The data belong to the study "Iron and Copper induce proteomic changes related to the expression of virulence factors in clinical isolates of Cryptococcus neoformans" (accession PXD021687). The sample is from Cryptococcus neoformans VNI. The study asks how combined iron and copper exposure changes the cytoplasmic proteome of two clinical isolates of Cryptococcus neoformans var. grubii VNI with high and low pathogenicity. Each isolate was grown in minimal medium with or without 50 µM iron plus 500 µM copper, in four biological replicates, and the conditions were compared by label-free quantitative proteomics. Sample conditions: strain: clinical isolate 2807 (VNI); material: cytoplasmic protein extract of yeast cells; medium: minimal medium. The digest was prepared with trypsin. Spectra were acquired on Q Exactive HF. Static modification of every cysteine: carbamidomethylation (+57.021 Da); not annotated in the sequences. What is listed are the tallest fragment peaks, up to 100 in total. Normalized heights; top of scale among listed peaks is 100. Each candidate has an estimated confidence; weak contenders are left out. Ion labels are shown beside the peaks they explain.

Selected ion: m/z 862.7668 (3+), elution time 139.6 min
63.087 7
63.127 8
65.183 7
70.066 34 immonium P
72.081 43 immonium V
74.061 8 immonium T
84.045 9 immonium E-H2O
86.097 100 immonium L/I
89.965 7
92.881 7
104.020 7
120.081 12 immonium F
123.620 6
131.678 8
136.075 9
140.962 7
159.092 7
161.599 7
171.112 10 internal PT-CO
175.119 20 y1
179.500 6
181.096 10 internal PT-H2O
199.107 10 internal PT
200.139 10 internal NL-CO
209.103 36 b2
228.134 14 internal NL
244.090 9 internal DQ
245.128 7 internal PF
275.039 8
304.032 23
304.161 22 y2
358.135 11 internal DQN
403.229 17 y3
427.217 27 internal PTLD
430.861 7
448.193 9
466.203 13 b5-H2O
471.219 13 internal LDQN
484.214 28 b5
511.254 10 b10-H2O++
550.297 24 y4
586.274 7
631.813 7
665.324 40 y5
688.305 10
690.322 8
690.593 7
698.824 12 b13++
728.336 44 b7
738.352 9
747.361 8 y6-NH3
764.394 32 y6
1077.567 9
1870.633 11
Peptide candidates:
- AHSTSPFPTLDQNLVDVVDFVER (prob. 0.99)
Mods: none; Molecular formula: C115H176N30O38; Calculated monoisotopic mass: 2585.2762 Da; Precursor mass error: +0.9 ppm; Bond coverage: 10 of 22; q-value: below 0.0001; Source protein: CN hydrolase domain-containing protein (CNAG_06067, J9VY02); Protein positions: 24-46; Measured neutral mass: 2585.279 Da; Order not shown by the fragments: A1-H2, S3-S5, P6-F7, P8-N13, L14-V17